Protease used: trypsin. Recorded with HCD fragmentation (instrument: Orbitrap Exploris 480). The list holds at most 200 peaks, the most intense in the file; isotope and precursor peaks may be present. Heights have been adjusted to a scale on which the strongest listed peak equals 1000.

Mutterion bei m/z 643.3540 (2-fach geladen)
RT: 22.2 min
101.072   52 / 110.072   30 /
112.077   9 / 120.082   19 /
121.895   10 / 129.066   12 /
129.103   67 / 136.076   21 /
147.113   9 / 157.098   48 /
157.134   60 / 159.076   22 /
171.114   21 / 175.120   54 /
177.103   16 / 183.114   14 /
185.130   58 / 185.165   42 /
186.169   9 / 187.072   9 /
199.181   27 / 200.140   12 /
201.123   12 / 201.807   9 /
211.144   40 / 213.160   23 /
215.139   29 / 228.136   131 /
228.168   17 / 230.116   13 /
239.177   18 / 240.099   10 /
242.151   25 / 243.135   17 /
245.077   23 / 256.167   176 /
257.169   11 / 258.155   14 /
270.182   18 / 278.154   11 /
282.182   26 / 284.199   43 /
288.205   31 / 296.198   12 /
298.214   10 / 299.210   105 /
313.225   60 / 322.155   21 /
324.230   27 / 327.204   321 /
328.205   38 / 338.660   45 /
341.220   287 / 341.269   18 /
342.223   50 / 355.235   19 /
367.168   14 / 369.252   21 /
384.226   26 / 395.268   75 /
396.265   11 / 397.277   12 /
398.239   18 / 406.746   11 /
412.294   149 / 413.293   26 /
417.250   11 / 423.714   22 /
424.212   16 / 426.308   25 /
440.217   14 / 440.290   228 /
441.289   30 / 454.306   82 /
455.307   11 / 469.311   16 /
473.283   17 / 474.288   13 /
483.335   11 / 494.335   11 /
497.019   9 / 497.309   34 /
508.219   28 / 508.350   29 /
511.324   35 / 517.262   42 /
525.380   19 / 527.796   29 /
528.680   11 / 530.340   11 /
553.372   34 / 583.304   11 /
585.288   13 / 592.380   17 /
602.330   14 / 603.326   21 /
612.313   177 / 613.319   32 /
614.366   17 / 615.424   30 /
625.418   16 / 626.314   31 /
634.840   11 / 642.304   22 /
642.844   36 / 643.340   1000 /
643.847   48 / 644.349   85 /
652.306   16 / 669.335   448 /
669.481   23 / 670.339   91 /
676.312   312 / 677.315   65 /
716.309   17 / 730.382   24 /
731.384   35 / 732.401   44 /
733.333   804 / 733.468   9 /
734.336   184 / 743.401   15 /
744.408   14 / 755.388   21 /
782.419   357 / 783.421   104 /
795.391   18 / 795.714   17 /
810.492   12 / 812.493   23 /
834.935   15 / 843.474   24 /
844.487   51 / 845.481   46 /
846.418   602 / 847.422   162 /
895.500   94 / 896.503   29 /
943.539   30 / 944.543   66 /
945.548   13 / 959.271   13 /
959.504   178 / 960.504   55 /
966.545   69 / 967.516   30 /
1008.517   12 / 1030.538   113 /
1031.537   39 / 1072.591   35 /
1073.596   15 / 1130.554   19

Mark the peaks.
int. AG-CO 101.072 | int. AG 129.066 | a2 129.103 | b2 157.098 | int. AI-CO 157.134 | int. GE-CO 159.076 | int. VA 171.114 | y1 175.120 | int. AI 185.130 | int. GE 187.072 | int. GVA 228.136 | a3 228.168 | b3 256.167 | b3 iso1 257.169 | int. VAI 284.199 | int. AII 298.214 | a4 299.210 | y2 322.155 | b4 327.204 | b4 iso1 328.205 | y6^2+ 338.660 | int. AIIG 355.235 | y7^2+ 367.168 | a5 412.294 | a5 iso1 413.293 | y8^2+ 423.714 | y8^2+ iso1 424.212 | b5 440.290 | b5 iso1 441.289 | y4 508.219 | a6 525.380 | b6 553.372 | b7-H2O 592.380 | y6-CH4SO 612.313 | y6-CH4SO iso1 613.319 | p-NH3^2+ 634.840 | y7-CH4SO 669.335 | y7-CH4SO iso1 670.339 | y6 676.312 | y6 iso1 677.315 | y7-NH3 716.309 | y7 733.333 | y7 iso1 734.336 | y8-CH4SO 782.419 | y8-CH4SO iso1 783.421 | y8 846.418 | y8 iso1 847.422 | y9-CH4SO 895.500 | y9-CH4SO iso1 896.503 | y9 959.504 | y9 iso1 960.504 | y10-CH4SO 966.545 | y10 1030.538 | y10 iso1 1031.537

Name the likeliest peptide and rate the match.
VGVAIIGPAGEM(ox)R (very high, 99%)
Likely interfering peptide: VLQVIQEGAVAR (2+, m/z 641.88): b2 213.160 | b3 341.220 | y5 473.283 | y6 602.330 | y8 843.474